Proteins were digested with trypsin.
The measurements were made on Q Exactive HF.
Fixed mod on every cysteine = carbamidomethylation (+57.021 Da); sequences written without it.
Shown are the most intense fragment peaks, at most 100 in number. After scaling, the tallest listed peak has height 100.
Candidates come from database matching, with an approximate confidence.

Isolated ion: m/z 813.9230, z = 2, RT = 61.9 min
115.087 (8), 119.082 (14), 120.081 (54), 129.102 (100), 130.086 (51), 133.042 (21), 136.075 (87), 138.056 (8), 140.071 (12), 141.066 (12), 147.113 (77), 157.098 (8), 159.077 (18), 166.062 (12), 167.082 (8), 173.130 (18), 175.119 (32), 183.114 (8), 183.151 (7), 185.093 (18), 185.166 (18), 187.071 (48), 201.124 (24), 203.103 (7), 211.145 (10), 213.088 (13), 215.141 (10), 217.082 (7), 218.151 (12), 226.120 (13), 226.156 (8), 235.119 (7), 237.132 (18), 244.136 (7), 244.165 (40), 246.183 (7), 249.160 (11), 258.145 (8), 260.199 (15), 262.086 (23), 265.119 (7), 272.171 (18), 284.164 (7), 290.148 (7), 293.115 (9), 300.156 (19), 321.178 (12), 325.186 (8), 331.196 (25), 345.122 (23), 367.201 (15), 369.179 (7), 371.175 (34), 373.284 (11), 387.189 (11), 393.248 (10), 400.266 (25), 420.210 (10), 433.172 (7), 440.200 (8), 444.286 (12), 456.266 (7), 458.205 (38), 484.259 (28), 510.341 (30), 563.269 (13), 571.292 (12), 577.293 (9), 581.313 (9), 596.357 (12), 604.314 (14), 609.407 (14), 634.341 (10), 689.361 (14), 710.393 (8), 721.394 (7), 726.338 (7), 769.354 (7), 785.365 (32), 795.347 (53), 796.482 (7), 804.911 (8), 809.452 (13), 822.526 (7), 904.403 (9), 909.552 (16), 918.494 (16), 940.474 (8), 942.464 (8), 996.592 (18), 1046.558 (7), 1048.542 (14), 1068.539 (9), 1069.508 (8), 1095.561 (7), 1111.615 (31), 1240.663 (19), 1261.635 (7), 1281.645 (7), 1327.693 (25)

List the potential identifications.
GELSEDSSNVVHLIK
ID confidence: 0.99
Competing matches: none close

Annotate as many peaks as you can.
y1-H2O 129.102, y1-NH3 130.086, y1 147.113, a2 159.077, b2 187.071, y2 260.199, b3 300.156, b4-H2O 369.179, y3 373.284, b4 387.189, y4 510.341, y5 609.407, prec-H2O++ 804.911, y7 822.526, y8 909.552, y9 996.592, y10 1111.615, y11 1240.663, y12 1327.693

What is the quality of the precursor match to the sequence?
Expected m/z 813.9203; deviation +3.3 ppm.

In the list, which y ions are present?
y1, y2, y3, y4, y5, y7, y8, y9, y10, y11 and y12.